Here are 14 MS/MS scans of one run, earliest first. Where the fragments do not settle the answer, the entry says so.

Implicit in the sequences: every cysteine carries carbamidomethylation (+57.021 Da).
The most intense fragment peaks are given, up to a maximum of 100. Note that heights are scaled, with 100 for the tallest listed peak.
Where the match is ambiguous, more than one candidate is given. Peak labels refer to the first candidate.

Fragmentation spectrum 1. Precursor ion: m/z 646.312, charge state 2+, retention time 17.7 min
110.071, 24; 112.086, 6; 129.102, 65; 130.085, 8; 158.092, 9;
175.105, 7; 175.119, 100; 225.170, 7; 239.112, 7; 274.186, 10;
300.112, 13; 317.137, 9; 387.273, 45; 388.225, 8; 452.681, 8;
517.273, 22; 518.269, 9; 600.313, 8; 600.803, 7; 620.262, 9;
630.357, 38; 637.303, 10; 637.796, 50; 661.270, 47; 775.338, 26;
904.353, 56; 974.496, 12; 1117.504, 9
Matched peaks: 175.119: y1, 274.186: y2, 387.273: y3, 630.357: y5, 974.496: y8, 317.137: b2, 661.270: b5, 904.353: b7, 452.681: b7++, 158.092: y1-NH3, 300.112: b2-NH3, 637.303: prec-NH3++, 112.086: imm(R-NH3)
Sequence: CRQTDQDIVR selected as M+1 - 90%
Elemental formula: C50H87N19O19S | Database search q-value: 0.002 | Organism: Dreissena polymorpha

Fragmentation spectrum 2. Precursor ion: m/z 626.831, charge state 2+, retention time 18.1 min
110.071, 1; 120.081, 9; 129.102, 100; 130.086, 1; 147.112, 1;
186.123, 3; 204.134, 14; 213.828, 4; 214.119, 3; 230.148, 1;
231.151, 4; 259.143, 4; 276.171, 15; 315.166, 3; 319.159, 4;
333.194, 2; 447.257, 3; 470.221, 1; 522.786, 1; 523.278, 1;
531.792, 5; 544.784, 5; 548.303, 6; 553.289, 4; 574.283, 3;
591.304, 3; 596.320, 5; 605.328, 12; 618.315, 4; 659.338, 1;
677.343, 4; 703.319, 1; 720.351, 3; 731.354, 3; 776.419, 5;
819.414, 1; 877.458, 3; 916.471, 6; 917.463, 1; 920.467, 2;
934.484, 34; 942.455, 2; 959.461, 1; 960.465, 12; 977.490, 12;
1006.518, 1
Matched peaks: 147.112: y1, 204.134: y2, 319.159: y3, 591.304: y5, 720.351: y6, 819.414: y7, 920.467: y8, 977.490: y9, 553.289: y10++, 276.171: b2, 333.194: b3, 934.484: b8, 129.102: y1-H2O, 130.086: y1-NH3, 186.123: y2-H2O, 574.283: y5-NH3, 703.319: y6-NH3, 959.461: y9-H2O, 960.465: y9-NH3, 544.784: y10-NH3++, 259.143: b2-NH3, 916.471: b8-H2O, 917.463: b8-NH3, 618.315: prec-NH3++, 120.081: imm(F)
Sequence: FKGTVETK[+43.0058]DGK - 30% / FK[+43.0058]GTVETKDGK - 15% / [+43.0058]-FKGTVETKDGK - 5%

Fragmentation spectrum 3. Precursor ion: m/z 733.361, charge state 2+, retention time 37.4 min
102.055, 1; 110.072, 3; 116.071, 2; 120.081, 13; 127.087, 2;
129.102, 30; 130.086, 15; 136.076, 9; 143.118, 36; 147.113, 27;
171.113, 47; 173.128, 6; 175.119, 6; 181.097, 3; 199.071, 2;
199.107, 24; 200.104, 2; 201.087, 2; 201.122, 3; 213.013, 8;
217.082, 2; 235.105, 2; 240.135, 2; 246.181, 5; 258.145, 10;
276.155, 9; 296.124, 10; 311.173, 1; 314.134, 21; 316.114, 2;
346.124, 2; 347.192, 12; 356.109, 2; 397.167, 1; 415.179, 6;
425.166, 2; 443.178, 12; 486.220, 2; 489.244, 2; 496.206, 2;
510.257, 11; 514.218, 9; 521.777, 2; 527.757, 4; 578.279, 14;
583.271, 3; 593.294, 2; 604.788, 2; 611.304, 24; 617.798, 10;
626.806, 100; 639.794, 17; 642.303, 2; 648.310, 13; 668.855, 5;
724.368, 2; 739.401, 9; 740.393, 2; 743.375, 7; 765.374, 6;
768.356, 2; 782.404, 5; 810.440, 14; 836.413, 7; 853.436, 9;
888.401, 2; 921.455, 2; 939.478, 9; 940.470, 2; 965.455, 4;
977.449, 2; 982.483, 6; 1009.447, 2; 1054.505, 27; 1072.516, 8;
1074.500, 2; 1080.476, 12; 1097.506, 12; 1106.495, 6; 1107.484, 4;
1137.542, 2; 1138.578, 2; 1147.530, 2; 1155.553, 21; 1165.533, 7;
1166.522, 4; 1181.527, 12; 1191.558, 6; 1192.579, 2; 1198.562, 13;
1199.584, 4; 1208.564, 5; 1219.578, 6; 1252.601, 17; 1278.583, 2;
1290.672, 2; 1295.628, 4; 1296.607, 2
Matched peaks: no assignments
Sequence: unassigned

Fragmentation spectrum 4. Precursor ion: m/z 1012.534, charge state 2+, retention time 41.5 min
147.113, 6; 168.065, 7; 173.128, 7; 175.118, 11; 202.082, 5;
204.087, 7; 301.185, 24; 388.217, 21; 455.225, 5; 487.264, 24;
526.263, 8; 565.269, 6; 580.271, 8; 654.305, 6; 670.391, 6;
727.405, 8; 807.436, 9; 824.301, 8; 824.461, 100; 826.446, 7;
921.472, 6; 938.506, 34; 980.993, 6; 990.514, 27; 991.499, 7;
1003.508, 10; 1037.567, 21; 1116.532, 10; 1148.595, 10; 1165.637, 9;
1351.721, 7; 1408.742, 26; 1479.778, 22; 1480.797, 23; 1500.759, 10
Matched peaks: 147.113: y1, 670.391: y6, 727.405: y7, 824.461: y8, 938.506: y9, 1037.567: y10, 1165.637: y11, 1351.721: y13, 1408.742: y14, 1479.778: y15, 807.436: y8-NH3, 921.472: y9-NH3, 1148.595: y11-NH3, 455.225: b5-H2O, 526.263: b6-H2O, 173.128: a2, 1003.508: prec-NH3++, 202.082: SN internal, 565.269: PGPQGQ internal
Sequence: TVSNAAAGSVQVNPGPQGQLK selected as M+1 - 99%
Elemental formula: C85H143N27O30 | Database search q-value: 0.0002 | Organism: Dreissena polymorpha

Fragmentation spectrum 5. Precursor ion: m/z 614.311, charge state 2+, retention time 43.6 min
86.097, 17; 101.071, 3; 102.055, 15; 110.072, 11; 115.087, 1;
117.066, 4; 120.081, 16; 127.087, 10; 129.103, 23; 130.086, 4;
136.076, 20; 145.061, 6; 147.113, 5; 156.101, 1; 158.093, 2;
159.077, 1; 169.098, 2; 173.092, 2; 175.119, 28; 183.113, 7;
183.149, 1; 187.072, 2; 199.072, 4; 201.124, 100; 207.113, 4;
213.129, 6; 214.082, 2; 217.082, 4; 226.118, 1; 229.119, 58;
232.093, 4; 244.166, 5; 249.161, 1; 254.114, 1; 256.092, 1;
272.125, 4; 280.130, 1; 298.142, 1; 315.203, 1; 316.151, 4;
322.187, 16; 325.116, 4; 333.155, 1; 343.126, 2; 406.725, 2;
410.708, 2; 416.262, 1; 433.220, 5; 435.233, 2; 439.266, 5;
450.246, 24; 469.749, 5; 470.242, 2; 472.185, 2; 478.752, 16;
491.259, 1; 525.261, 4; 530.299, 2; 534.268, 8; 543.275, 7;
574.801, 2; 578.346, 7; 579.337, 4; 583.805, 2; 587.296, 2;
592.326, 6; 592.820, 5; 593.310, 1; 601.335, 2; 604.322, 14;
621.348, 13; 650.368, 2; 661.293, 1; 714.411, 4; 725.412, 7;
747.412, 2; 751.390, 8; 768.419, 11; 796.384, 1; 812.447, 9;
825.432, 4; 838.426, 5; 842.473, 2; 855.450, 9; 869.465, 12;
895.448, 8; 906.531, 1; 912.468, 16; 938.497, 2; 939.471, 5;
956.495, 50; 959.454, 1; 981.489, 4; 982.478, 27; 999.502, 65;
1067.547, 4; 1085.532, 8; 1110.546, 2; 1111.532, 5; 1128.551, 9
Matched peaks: no assignments
Sequence: not identified

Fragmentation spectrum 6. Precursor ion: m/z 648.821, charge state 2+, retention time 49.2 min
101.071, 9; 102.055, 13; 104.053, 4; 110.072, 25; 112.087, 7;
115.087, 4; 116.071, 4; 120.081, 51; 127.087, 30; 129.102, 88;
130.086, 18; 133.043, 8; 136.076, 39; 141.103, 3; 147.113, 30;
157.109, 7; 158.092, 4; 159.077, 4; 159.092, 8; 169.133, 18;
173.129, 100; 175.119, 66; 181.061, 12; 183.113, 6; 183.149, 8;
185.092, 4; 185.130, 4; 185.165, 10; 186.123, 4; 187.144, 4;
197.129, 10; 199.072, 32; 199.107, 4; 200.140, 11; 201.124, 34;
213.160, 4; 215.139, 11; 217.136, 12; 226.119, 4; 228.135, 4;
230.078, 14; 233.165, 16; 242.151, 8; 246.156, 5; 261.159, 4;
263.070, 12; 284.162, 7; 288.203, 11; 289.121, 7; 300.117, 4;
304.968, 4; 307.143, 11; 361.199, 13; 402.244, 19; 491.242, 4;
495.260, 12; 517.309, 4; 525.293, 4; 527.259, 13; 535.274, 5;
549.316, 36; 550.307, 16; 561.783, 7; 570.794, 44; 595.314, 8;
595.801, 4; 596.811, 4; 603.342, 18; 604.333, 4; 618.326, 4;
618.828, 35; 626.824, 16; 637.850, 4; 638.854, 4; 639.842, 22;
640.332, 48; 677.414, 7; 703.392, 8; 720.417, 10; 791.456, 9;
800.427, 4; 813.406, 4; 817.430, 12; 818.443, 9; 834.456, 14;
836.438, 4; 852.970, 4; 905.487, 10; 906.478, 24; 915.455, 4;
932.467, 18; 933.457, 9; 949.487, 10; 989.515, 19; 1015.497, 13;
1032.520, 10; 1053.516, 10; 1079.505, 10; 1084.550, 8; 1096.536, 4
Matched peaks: 175.119: y1, 288.203: y2, 402.244: y3, 549.316: y4, 720.417: y5, 834.456: y6, 949.487: y7, 201.124: b2, 157.109: y1-H2O, 158.092: y1-NH3, 703.392: y5-NH3, 817.430: y6-NH3, 932.467: y7-NH3, 1032.520: y8-CH4SO, 1079.505: y8-NH3, 183.113: b2-H2O, 284.162: b3-CH4SO, 173.129: a2, 104.053: imm(M), 112.087: imm(R-NH3), 120.081: imm(F)
Sequence: SIM[+15.9949]DNK[+43.0058]FNIR - 90%
Elemental formula: C54H89N17O18S | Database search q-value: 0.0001 | Organism: Dreissena polymorpha

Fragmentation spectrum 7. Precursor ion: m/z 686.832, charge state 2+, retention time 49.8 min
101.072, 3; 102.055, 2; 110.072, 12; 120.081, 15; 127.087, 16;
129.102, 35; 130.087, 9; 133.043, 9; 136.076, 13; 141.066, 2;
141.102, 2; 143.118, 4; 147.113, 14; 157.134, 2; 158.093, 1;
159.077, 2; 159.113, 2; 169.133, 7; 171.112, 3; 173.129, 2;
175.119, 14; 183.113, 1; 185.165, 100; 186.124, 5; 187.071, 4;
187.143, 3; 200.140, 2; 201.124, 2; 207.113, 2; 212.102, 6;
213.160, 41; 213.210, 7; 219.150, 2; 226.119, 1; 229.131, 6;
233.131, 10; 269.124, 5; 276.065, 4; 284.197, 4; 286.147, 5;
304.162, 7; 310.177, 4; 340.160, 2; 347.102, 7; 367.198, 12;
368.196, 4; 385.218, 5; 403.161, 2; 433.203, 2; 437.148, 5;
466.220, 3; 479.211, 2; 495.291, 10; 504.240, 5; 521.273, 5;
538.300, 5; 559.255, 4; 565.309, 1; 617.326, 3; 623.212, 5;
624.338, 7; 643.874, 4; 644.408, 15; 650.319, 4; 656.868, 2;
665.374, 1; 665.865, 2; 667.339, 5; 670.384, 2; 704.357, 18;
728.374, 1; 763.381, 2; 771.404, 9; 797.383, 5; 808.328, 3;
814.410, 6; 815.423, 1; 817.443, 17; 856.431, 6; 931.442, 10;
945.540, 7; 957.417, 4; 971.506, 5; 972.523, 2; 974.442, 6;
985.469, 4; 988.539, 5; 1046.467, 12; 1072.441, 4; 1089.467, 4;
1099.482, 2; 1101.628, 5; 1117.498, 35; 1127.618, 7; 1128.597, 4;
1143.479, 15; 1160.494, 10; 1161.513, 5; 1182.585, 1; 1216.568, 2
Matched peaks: 147.113: y1, 310.177: y2, 367.198: y3, 538.300: y4, 667.339: y5, 814.410: y6, 974.442: y7, 1089.467: y8, 213.160: b2, 284.197: b3, 559.255: b5, 129.102: y1-H2O, 130.087: y1-NH3, 521.273: y4-NH3, 650.319: y5-NH3, 797.383: y6-NH3, 957.417: y7-NH3, 479.211: y7-NH3++, 1072.441: y8-NH3, 1143.479: y9-NH3, 1046.467: b9-NH3, 185.165: a2, 143.118: VA-CO internal, 159.077: AD-CO internal, 171.112: VA internal, 187.071: AD internal, 229.131: K[+43.0058]G internal, 276.065: DC internal, 347.102: ADC internal, 437.148: CFE internal, 102.055: imm(E), 120.081: imm(F), 133.043: imm(C(cam)), 136.076: imm(Y)
Sequence: LVADCFEK[+43.0058]GYK - 90%
Elemental formula: C61H93N15O19S | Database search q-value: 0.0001

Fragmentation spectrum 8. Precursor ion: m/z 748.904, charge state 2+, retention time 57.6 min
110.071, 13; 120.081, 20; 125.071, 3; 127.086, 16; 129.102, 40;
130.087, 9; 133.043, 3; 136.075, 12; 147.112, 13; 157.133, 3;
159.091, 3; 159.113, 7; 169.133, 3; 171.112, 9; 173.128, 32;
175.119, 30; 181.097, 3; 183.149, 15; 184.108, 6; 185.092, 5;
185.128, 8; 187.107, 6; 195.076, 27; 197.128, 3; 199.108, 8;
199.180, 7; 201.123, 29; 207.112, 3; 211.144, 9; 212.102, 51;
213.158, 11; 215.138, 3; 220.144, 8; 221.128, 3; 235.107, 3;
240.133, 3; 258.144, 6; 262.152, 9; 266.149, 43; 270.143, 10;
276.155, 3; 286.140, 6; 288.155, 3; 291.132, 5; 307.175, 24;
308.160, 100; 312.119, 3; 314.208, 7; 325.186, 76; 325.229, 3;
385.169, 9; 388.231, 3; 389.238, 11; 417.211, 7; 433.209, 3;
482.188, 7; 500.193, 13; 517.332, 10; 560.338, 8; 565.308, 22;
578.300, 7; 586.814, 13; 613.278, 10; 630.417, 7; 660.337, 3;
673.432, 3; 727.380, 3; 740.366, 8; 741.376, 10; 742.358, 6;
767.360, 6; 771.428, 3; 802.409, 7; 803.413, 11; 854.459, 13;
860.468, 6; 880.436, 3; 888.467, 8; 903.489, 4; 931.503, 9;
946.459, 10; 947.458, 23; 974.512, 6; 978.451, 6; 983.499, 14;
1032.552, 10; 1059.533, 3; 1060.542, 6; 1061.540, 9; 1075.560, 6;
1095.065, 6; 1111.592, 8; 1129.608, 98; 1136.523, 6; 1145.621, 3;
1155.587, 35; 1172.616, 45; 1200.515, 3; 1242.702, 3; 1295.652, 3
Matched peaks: no assignments
Sequence: no reliable match

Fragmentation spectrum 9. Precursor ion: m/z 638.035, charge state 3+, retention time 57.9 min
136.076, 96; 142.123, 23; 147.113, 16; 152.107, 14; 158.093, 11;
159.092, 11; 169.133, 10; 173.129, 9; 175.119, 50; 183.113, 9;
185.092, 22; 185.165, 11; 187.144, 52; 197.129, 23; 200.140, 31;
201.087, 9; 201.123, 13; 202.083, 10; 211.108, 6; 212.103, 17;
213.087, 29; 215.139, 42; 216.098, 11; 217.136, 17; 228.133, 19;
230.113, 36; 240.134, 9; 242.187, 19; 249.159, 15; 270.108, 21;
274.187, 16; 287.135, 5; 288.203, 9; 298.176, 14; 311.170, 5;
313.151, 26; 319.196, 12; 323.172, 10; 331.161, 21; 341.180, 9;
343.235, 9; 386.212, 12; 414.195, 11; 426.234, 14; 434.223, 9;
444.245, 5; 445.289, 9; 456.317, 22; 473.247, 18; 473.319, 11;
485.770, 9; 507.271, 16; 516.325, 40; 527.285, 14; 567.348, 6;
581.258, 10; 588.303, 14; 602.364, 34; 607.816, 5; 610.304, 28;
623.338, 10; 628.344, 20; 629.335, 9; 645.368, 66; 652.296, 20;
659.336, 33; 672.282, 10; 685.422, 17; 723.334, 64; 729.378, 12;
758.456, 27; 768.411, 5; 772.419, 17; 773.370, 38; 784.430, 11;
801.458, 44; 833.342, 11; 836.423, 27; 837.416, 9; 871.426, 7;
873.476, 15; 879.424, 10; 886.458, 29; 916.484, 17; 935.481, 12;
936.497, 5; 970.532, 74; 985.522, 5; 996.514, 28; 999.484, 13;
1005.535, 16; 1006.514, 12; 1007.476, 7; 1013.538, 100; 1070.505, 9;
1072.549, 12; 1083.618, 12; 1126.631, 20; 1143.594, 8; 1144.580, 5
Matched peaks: 175.119: y1, 274.187: y2, 445.289: y3, 516.325: y4, 645.368: y5, 801.458: y7, 916.484: y8, 1013.538: y9, 507.271: y9++, 1126.631: y10, 215.139: b2, 444.245: b4, 158.093: y1-NH3, 628.344: y5-NH3, 784.430: y7-NH3, 996.514: y9-NH3, 197.129: b2-H2O, 298.176: b3-H2O, 426.234: b4-H2O, 527.285: b5-H2O, 187.144: a2, 270.108: PDG internal, 313.151: TTQ-H2O internal, 331.161: TTQ internal, 343.235: TIK internal, 456.317: TIKI internal
Sequence: LTTQTIKIPDGVEAK[+43.0058]VR - 90%
Elemental formula: C83H146N24O27 | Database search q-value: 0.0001

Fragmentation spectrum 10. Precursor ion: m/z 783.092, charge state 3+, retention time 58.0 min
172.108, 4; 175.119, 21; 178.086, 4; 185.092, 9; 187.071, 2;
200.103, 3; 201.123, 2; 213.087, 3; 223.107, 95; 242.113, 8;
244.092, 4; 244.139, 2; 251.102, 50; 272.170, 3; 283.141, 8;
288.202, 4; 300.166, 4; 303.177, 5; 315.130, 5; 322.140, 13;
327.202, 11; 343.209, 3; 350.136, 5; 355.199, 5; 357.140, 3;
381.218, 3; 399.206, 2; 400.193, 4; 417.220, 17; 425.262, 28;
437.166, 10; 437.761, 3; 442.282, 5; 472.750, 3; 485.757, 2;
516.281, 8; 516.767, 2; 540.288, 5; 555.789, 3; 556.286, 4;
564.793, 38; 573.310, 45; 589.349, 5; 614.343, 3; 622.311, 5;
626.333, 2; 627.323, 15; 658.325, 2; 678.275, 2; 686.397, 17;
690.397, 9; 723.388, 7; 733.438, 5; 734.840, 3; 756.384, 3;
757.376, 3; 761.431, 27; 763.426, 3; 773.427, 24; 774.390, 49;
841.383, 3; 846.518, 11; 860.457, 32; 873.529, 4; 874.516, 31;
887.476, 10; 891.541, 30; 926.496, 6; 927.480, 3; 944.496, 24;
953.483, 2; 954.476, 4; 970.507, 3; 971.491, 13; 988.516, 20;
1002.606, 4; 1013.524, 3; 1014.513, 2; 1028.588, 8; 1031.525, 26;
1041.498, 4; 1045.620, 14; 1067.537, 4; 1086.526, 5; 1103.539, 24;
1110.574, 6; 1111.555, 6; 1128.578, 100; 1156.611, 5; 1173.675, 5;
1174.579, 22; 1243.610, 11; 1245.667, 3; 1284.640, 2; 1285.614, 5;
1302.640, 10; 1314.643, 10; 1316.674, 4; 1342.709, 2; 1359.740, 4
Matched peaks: 175.119: y1, 303.177: y2, 417.220: y3, 573.310: y5, 686.397: y6, 773.427: y7, 860.457: y8, 988.516: y9, 1103.539: y10, 1174.579: y11, 1302.640: y12, 953.483: y17++, 244.139: b2, 343.209: b3, 172.108: b3++, 442.282: b4, 589.349: b5, 690.397: b6, 761.431: b7, 381.218: b7++, 874.516: b8, 437.761: b8++, 1045.620: b9, 1173.675: b10, 1359.740: b12, 400.193: y3-NH3, 556.286: y5-NH3, 970.507: y9-H2O, 971.491: y9-NH3, 485.757: y9-H2O++, 1086.526: y10-NH3, 1284.640: y12-H2O, 1285.614: y12-NH3, 944.496: y17-H2O++, 1028.588: b9-NH3, 614.343: b11-NH3++, 1342.709: b12-NH3, 733.438: a7, 846.518: a8, 315.130: QAD internal
Sequence: SRVVFTALK[+43.0058]QADQSSIGVNQR - 90%
Elemental formula: C99H167N33O33 | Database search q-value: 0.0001 | Organism: Dreissena polymorpha

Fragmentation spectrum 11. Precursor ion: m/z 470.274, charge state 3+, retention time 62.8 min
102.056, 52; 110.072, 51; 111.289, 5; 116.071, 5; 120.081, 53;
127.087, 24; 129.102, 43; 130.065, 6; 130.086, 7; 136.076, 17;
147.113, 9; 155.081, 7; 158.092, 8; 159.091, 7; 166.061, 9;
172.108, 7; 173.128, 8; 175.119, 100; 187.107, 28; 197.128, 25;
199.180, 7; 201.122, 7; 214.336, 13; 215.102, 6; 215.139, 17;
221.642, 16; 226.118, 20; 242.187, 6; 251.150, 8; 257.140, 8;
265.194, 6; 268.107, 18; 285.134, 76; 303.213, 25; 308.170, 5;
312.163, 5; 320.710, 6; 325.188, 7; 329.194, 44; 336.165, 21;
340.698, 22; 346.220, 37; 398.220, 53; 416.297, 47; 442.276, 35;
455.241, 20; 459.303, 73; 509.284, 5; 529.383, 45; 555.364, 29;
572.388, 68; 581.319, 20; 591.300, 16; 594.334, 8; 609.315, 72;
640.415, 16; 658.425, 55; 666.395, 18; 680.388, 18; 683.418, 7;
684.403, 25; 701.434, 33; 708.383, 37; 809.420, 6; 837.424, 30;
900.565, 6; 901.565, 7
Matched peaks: 175.119: y1, 346.220: y2, 459.303: y3, 572.388: y4, 701.434: y5, 285.134: b2, 398.220: b3, 455.241: b4, 609.315: b6, 708.383: b7, 837.424: b8, 158.092: y1-NH3, 329.194: y2-NH3, 442.276: y3-NH3, 221.642: y3-NH3++, 555.364: y4-NH3, 683.418: y5-H2O, 684.403: y5-NH3, 591.300: b6-H2O, 257.140: a2, 581.319: a6, 680.388: a7, 127.087: GP-CO internal, 155.081: GP internal, 251.150: HL internal, 308.170: HLG internal, 325.188: LGPG internal, 102.056: imm(E), 110.072: imm(H), 120.081: imm(F)
Sequence: FHLGPGVELLK[+43.0058]R - 90%
Elemental formula: C65H105N19O16 | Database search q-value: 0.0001 | Organism: Dreissena polymorpha

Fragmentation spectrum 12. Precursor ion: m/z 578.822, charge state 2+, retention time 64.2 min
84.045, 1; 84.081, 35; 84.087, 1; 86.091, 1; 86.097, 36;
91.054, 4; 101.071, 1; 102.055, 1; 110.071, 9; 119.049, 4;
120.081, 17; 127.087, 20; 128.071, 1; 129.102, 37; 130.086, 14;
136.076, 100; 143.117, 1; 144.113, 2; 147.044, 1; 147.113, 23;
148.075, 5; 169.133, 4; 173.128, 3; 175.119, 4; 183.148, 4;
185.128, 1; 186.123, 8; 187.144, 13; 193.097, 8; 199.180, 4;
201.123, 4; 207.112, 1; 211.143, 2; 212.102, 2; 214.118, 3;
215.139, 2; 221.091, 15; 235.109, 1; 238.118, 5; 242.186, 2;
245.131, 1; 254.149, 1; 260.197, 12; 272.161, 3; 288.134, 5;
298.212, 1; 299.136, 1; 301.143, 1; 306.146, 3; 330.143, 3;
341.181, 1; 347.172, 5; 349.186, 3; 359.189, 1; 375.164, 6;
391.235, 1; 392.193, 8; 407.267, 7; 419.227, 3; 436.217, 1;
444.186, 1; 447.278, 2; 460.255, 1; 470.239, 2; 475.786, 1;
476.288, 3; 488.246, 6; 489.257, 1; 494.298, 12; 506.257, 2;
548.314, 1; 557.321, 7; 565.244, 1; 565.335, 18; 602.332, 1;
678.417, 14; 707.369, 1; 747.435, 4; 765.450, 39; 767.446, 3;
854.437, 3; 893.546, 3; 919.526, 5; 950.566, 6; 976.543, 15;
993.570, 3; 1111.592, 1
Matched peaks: no assignments
Sequence: unidentified

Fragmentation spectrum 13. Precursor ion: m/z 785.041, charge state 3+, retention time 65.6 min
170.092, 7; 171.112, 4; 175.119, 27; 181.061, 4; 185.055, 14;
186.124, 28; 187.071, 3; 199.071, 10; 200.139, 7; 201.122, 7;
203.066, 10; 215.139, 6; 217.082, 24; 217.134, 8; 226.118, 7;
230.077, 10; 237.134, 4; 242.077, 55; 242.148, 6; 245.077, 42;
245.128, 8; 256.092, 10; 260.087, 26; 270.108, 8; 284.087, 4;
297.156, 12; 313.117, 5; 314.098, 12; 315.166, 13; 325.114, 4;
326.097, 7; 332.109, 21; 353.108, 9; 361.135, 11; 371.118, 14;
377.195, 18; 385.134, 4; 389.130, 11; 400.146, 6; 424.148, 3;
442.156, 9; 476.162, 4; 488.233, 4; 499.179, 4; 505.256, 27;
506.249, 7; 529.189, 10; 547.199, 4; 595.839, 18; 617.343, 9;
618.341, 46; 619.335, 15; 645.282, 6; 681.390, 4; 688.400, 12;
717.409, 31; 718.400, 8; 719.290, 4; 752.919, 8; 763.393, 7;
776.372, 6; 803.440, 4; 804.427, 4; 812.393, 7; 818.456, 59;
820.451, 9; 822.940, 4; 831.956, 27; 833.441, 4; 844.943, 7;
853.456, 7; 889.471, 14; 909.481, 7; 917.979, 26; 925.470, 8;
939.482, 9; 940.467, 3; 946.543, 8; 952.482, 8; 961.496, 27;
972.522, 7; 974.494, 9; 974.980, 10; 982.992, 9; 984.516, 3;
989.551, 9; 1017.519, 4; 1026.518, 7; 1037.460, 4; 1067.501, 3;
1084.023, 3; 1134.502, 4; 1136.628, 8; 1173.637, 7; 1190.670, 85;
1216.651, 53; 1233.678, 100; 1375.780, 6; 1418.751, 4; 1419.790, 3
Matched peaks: no assignments
Sequence: not identified

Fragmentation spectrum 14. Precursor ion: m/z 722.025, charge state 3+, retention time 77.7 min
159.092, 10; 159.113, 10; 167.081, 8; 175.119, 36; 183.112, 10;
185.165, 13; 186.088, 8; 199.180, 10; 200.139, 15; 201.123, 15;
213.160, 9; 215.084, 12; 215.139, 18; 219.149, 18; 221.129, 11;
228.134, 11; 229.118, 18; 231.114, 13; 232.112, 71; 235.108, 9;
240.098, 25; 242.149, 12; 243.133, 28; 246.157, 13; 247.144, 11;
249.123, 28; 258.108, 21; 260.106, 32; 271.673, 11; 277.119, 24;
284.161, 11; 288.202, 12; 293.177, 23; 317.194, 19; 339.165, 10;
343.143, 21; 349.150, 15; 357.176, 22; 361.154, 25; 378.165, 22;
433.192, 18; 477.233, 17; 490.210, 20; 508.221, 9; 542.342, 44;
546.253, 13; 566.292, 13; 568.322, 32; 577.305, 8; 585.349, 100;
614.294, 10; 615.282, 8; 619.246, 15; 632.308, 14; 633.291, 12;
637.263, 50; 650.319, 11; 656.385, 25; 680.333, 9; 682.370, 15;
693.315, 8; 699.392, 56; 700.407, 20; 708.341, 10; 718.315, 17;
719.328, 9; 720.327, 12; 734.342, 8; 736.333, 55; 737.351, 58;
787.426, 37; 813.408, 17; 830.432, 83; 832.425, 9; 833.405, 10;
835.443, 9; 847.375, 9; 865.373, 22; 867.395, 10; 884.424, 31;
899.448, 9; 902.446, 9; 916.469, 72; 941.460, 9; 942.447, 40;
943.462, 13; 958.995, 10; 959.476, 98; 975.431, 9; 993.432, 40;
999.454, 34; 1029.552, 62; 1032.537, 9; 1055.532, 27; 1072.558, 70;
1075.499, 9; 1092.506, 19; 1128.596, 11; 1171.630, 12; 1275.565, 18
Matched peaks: 175.119: y1, 246.157: y2, 317.194: y3, 585.349: y5, 293.177: y5++, 699.392: y6, 830.432: y7, 959.476: y8, 1072.558: y9, 1171.630: y10, 902.446: y15++, 260.106: b2, 361.154: b3, 508.221: b4, 637.263: b5, 736.333: b6, 865.373: b7, 993.432: b8, 1092.506: b9, 568.322: y5-NH3, 682.370: y6-NH3, 813.408: y7-NH3, 941.460: y8-H2O, 942.447: y8-NH3, 1055.532: y9-NH3, 577.305: y10-H2O++, 343.143: b3-H2O, 490.210: b4-H2O, 619.246: b5-H2O, 718.315: b6-H2O, 847.375: b7-H2O, 975.431: b8-H2O, 232.112: a2, 708.341: a6, 183.112: VT-H2O internal, 185.165: VI-CO internal, 200.139: QV-CO internal, 201.123: VT internal, 213.160: VI internal, 215.139: IE-CO internal, 221.129: TF-CO internal, 228.134: QV internal, 229.118: EV internal, 231.114: TF-H2O internal, 240.098: EQ-H2O internal, 243.133: IE internal, 249.123: TF internal, 258.108: EQ internal, 277.119: FE internal, 339.165: VEQ-H2O internal, 357.176: VEQ internal, 378.165: TFE internal, 477.233: VTFE internal
Sequence: CVTFEVEQVIEMNPK[+43.0058]AAR - 90%
Elemental formula: C92H150N26O30S2 | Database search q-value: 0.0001

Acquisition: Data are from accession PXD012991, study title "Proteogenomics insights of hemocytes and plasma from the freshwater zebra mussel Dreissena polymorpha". The sample material stems from Dreissena polymorpha. The digestion used trypsin. The data come from Q Exactive.